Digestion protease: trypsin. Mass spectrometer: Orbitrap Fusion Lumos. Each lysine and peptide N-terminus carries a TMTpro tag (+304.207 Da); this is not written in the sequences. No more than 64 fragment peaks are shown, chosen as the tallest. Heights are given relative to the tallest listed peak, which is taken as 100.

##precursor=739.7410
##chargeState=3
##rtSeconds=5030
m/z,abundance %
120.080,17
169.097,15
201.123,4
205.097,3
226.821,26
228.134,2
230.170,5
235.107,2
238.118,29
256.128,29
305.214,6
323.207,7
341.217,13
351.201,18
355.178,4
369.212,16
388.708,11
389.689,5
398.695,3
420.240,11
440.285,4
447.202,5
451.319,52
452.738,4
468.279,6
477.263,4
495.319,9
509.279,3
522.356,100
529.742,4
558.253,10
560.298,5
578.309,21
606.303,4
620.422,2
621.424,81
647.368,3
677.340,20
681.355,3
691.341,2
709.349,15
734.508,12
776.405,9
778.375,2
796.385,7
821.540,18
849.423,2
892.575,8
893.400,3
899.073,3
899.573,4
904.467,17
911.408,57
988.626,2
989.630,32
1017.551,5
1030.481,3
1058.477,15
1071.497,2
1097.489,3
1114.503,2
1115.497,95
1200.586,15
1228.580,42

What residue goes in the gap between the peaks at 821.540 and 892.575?
The gap amounts to 71.035; the matching residue is alanine (A) at residue mass 71.037.

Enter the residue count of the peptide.
Residue count: 16.

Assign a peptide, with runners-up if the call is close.
  DGTMSDFGIPASIVAK | 99%

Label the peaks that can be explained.
451.319 = y1, 522.356 = y2, 621.424 = y3, 734.508 = y4, 821.540 = y5, 892.575 = y6, 989.630 = y7, 495.319 = y7(2+), 420.240 = b1, 477.263 = b2, 578.309 = b3, 709.349 = b4, 796.385 = b5, 911.408 = b6, 1058.477 = b7, 1115.497 = b8, 1228.580 = b9, 560.298 = b3-18, 691.341 = b4-18, 778.375 = b5-18, 893.400 = b6-18, 1097.489 = b8-18, 681.355 = a4, 1030.481 = a7, 1200.586 = a9, 169.097 = internal-PA, 201.123 = internal-SI, 205.097 = internal-FG, 238.118 = internal-PAS-18, 256.128 = internal-PAS, 369.212 = internal-IPAS, 468.279 = internal-PASIV, 120.080 = immonium F, 305.214 = whole tag

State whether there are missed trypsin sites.
There are none.